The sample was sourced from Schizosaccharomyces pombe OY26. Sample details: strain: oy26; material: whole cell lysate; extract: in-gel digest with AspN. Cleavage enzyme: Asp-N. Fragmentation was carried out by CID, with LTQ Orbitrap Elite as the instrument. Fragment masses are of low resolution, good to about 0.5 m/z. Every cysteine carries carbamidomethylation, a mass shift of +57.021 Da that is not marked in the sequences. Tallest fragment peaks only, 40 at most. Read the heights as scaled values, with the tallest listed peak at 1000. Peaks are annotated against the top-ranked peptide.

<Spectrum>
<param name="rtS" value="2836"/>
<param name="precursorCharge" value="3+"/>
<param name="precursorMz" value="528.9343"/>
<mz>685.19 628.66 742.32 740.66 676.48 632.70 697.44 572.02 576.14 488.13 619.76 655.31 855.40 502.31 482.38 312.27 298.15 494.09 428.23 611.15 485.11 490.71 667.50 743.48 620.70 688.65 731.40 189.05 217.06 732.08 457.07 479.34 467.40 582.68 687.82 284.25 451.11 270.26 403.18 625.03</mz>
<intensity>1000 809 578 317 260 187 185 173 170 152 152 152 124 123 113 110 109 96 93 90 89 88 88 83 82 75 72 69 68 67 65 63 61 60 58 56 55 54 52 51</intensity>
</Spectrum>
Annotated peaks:
- 189.05: a2+
- 217.06: b2+
- 298.15: y7+++
- 312.27: b3-H2O+
- 457.07: y11+++
- 490.71: y12+++
- 494.09: b12+++
- 572.02: y9++
- 582.68: b9++
- 628.66: y10++
- 685.19: y11++
- 687.82: b11-H2O++
- 731.40: b12-H2O++
- 740.66: b12++
Putative peptide: DTILNHKRWNNSS
Confidence in the match: 90%
Competing matches: none in contention
Elemental formula: C67H105N23O22; Intensity explained: 49%; Backbone bonds with an ion: 7 of 12; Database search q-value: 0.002; From protein: ATP synthase subunit alpha, mitochondrial (atp1, P24487); Observed mass: 1583.781 Da; Order not shown by the fragments: N5-H6, K7-W9, N10-S12